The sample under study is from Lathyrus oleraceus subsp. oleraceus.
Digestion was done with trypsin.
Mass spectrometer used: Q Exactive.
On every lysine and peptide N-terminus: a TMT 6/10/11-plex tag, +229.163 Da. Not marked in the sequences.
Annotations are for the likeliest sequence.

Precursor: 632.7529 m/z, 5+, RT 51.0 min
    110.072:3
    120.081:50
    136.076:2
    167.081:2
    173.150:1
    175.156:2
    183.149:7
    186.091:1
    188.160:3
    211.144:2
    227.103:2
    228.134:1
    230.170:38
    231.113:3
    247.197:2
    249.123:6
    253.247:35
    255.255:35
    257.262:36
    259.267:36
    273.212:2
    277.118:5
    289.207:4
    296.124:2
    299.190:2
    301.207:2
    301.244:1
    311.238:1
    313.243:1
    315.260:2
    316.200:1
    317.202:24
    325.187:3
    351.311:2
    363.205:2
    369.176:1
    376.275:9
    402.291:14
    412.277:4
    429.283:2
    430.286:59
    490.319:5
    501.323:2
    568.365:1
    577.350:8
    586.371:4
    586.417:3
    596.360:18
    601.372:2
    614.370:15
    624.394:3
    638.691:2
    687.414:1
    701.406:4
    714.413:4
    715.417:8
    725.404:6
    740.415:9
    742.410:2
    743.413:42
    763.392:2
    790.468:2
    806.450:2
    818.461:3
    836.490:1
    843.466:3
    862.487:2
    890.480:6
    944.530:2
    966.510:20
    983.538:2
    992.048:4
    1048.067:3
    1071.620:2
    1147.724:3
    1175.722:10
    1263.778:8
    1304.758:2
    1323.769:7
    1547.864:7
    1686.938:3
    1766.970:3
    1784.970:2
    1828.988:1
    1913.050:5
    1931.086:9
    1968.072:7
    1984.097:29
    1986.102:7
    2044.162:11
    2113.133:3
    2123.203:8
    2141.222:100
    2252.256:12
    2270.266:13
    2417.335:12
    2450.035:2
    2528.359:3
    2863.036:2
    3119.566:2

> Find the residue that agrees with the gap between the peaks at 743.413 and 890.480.
The interval measures 147.067 and matches phenylalanine (F), residue mass 147.068.

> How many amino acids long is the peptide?
Residues: 21.

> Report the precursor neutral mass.
Subtract 1.00728 from the m/z and multiply the result by 5: 3158.728 Da.

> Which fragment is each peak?
376.275 = y1, 490.319 = y2, 577.350 = y3, 740.415 = y4, 966.510 = y6, 1323.769 = y7, 1547.864 = y9, 1931.086 = y12, 2044.162 = y13, 2141.222 = y14, 714.413 = y14^3+, 2270.266 = y15, 2417.335 = y16, 806.450 = y16^3+, 317.202 = b1, 430.286 = b2, 614.370 = b4, 743.413 = b5, 890.480 = b6, 1686.938 = y10-NH3, 2123.203 = y14-H2O, 2252.256 = y15-H2O, 2528.359 = y17-H2O, 412.277 = b2-H2O, 596.360 = b4-H2O, 725.404 = b5-H2O, 289.207 = a1, 402.291 = a2, 715.417 = a5, 862.487 = a6, 183.149 = int(LP-CO), 211.144 = int(LP), 227.103 = int(EP), 228.134 = int(IN), 249.123 = int(EF-CO), 277.118 = int(EF), 325.187 = int(PIN), 110.072 = imm(H), 120.081 = imm(F), 136.076 = imm(Y), 230.170 = cleaved tag

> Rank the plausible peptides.
#1 SLPSEFEPINLRSHKPEYSNK, 99%